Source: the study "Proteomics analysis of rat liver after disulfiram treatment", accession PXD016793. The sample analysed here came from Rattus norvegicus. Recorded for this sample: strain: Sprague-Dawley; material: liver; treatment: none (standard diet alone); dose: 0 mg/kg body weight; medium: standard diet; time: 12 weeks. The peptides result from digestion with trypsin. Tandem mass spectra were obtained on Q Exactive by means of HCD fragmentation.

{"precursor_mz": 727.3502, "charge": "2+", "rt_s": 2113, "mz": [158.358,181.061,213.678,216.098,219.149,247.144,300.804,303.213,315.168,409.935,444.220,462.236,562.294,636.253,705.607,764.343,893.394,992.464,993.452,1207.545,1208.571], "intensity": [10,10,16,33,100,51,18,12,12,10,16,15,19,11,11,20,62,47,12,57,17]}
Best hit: FVSQVESDSGDRK
ID confidence: 99%
PTMs: none; Elemental formula: C60H96N18O24; Precursor mass error: +0.9 ppm; Intensity explained: 76%; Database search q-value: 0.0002; Source protein: Hexokinase-4 (Gck, P17712); Position in protein: 334-346; Species: Rattus norvegicus; Precursor neutral mass: 1452.686 Da
Explained peaks:
216.098: int(SQ)
219.149: a2
247.144: b2
303.213: y2
315.168: int(VSQ)
444.220: b4-H2O
462.236: b4
562.294: y5
893.394: y8
992.464: y9
1207.545: y11